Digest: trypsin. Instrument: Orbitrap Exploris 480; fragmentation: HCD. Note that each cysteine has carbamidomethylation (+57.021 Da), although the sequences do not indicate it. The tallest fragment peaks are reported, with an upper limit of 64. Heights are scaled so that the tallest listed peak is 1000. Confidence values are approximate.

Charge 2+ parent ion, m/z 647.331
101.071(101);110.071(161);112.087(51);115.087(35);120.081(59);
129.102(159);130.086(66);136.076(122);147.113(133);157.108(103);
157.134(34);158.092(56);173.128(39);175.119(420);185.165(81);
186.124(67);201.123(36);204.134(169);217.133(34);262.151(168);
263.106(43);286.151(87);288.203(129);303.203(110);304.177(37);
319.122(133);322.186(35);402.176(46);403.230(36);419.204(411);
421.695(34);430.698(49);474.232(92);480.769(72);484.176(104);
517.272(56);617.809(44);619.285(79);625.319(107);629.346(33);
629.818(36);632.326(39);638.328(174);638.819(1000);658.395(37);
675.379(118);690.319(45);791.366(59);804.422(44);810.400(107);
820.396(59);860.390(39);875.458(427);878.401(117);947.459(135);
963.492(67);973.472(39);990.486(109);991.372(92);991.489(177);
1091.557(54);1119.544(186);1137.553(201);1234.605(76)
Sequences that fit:
* RFDAEATSLQR | firm, 99%
Modified residues: none
Chemical formula: C54H88N18O19
Monoisotopic mass: 1292.6473 Da
Intensity explained: 60%
Cleavages seen: 10 of 10
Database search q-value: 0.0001
Precursor neutral mass: 1292.647 Da
Peak labels: 638.82 is p-NH3(2+), 875.46 is y8, 175.12 is y1, 419.20 is b3, 1137.55 is y10, 1119.54 is b10, 991.49 is b9, 638.33 is p-H2O(2+), 675.38 is y6, 878.40 is b8, 990.49 is y9, 157.11 is y1-H2O, 101.07 is imm Q, 286.15 is y2-NH3, 619.29 is b5, 963.49 is a9, 791.37 is b7, 120.08 is imm F, 158.09 is y1-NH3, 112.09 is imm R-NH3, 430.70 is b8-H2O(2+), 402.18 is b3-NH3, 690.32 is b6, 804.42 is y7, 860.39 is b8-H2O, 973.47 is b9-H2O, 173.13 is int(SL-CO), 304.18 is b2, 201.12 is int(SL)